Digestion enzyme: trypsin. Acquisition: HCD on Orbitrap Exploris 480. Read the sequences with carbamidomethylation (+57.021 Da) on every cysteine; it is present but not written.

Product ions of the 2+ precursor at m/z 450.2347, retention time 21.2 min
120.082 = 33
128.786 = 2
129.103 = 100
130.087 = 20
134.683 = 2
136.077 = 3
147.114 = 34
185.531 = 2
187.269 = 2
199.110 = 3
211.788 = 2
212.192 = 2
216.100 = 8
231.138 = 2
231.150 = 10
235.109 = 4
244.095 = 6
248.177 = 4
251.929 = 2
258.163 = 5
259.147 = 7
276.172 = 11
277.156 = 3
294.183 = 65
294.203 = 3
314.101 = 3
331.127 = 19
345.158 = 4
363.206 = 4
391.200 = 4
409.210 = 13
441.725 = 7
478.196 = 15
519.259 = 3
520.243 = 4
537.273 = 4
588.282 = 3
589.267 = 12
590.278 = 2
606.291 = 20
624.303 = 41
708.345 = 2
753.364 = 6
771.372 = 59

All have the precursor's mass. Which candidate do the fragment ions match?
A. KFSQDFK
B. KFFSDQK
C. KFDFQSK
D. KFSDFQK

KFSQDFK, listed as A.

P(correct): 99%
Ions assigned: imm(F) at 120.082; y1-H2O at 129.103; y1-NH3 at 130.087; y1 at 147.114; SQ internal at 216.100; FS internal at 235.109; QD internal at 244.095; a2 at 248.177; b2-H2O at 258.163; b2-NH3 at 259.147; b2 at 276.172; y2-NH3 at 277.156; y2 at 294.183; SQD internal at 331.127; b3 at 363.206; y3-H2O at 391.200; y3 at 409.210; prec-NH3 2+ at 441.725; FSQD internal at 478.196; y4-H2O at 519.259; y4-NH3 at 520.243; y4 at 537.273; b5-H2O at 588.282; b5-NH3 at 589.267; b5 at 606.291; y5 at 624.303; b6 at 753.364; y6 at 771.372